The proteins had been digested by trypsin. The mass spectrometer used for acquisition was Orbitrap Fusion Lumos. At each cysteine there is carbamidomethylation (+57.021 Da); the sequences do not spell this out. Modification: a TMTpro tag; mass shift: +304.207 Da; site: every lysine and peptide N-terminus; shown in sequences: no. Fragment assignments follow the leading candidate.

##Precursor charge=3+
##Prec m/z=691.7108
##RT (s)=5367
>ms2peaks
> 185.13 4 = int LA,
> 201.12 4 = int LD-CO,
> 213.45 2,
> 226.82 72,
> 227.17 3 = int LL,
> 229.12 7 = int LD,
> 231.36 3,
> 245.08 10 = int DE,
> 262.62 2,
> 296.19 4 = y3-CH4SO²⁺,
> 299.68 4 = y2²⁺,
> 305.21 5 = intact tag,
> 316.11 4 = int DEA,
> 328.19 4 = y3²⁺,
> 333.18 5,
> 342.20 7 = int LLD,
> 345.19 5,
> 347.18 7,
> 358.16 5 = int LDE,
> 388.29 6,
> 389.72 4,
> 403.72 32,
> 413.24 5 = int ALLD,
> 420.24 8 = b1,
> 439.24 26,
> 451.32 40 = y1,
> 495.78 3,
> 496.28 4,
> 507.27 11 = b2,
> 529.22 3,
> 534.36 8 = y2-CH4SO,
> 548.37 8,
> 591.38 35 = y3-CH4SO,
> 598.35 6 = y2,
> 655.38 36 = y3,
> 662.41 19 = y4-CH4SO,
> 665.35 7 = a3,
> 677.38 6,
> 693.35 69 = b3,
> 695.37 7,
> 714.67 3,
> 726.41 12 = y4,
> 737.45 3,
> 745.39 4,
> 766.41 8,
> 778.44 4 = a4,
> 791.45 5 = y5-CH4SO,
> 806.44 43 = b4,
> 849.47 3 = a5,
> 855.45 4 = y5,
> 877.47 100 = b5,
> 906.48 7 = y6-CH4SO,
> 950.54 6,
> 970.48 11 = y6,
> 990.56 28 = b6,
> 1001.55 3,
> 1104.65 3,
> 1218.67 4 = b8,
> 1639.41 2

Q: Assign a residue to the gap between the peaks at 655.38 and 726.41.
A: Spacing 71.03 -> alanine (A), residue mass 71.04.

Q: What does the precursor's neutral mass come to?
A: Result 2072.111 Da; calc: (m/z − 1.00728) × 3.

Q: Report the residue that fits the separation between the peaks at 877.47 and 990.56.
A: The spacing comes out at 113.09. That corresponds to leucine or isoleucine (L/I), residue mass 113.08.

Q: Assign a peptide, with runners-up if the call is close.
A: DSWLALLDEAGM[+15.9949]K
Confidence: firm

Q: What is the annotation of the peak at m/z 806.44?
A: m/z 806.44 is identified as b4, representing the first 4 residues (DSWL), charge 1+.

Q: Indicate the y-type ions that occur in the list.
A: y1, y2, y3, y4, y5 and y6.